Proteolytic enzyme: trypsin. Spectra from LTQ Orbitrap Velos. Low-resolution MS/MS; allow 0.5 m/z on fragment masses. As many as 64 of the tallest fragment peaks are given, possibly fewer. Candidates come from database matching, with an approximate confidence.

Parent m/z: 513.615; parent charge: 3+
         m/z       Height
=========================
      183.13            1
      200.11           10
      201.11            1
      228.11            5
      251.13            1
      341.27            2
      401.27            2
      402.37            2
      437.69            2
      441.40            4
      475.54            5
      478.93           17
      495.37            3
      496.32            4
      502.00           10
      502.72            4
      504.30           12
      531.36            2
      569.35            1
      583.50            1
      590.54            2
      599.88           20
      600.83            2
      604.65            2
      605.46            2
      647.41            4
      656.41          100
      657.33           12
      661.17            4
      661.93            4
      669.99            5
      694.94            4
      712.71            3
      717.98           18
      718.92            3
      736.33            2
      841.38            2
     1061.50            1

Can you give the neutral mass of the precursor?
Neutral mass: 1537.823 Da; formula: (m/z − 1.00728) × 3.

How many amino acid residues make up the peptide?
Its length is 12 residues.

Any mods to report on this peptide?
Reportable modification: yes; a SILAC label on K9 and a SILAC label on K12.

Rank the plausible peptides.
#1 NIIHEEVEK(+4)YEK(+4) (high)

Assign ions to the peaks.
y10(2+) 656.41; y9(2+) 599.88; a2 200.11; b2 228.11; y10-18(2+) 647.41; b11(2+) 694.94; y11(2+) 712.71; y6(2+) 402.37; b3 341.27; b6 736.33; y8 1061.50

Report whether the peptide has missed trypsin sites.
No.

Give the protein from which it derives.
Interferon-induced GTP-binding protein Mx2 (MX2, P20592), residues 474 to 485.